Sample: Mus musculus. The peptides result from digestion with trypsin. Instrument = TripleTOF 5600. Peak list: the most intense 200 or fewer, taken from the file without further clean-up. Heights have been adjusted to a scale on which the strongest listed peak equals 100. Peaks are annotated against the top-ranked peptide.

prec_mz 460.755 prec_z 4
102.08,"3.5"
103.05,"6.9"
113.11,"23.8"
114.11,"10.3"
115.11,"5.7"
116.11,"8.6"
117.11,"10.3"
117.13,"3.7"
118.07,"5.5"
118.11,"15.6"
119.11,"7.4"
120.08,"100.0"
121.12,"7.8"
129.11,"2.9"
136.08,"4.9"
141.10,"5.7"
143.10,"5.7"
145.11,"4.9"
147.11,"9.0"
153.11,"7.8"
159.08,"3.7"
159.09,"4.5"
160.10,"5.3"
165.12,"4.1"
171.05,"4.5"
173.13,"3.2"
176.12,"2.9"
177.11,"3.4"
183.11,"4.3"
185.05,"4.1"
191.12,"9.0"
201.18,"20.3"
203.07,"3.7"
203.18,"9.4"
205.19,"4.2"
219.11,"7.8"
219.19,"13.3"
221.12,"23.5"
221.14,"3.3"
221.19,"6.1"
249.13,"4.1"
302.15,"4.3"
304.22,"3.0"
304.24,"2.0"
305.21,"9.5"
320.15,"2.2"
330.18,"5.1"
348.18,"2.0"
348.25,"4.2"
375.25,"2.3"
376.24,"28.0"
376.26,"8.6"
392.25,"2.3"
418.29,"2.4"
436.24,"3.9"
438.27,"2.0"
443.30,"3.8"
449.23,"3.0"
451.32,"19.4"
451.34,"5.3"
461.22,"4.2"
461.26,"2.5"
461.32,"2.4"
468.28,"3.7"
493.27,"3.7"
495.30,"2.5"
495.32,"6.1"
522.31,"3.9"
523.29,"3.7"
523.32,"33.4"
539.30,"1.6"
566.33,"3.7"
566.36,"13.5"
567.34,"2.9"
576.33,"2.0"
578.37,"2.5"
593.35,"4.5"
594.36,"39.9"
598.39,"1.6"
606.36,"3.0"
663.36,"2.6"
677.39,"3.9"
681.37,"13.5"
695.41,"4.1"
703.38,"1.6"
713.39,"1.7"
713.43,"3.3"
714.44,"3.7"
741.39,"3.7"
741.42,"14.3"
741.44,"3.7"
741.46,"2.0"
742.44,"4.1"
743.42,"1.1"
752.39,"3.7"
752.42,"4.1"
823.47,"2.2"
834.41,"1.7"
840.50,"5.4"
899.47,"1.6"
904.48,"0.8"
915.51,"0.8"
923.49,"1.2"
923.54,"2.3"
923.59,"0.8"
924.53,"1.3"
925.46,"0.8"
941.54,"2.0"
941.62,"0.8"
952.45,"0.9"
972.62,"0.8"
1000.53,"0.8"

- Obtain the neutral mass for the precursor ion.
  1838.991 Da, i.e. (m/z − 1.00728) × 4.

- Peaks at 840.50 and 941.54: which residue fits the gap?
  gap=101.04; residue=threonine (T); residue mass=101.05

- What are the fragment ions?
  - 113.11: tag reporter
- 114.11: tag reporter
- 115.11: tag reporter
- 116.11: tag reporter
- 117.11: tag reporter
- 118.11: tag reporter
- 119.11: tag reporter
- 121.12: tag reporter
- 305.21: whole tag
- 330.18: y9++++
- 348.25: a1
- 376.24: b1
- 451.32: y1
- 495.32: a2
- 523.32: b2
- 566.36: y2
- 594.36: b3
- 663.36: y3-H2O
- 681.37: y3
- 713.43: a4
- 741.42: b4
- 752.42: y4
- 840.50: b5
- 899.47: y5
- 923.54: b6-H2O
- 941.54: b6
- 1000.53: y6

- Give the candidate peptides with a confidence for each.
  (+304.21)-AFAFVTFADDK(+304.21) (confidence 0.99)